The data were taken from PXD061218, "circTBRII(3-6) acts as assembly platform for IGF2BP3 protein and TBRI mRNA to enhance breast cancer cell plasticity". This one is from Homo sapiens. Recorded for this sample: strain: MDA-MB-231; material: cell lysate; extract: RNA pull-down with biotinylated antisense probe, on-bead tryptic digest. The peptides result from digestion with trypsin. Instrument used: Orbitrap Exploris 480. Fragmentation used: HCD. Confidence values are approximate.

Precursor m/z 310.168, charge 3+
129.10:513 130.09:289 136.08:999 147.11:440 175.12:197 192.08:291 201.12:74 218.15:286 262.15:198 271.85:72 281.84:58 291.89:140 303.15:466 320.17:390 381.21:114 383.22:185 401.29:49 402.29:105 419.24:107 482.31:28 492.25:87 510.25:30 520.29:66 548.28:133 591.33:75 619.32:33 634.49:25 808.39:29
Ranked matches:
#1 YRVEYAK [almost certain, 99%]
Mods: none
Chemical formula: C43H65N11O12
Intensity explained: 76%
Backbone bonds with an ion: 6 of 6
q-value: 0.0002
Source protein: Poly [ADP-ribose] polymerase 1 (PARP1, P09874)
Protein positions: 9-15
Protein's organism: Homo sapiens
Observed mass: 927.482 Da
Specificity: one end was not made by the enzyme
Fragment ions:
y1+	147.11
y2+	218.15
y3+	381.21
y4+	510.25
y6++	383.22
b2+	320.17
b3+	419.24
b4+	548.28
y1-H2O+	129.10
y1-NH3+	130.09
y2-NH3+	201.12
y4-H2O+	492.25
b2-NH3+	303.15
a4+	520.29
imm(Y)	136.08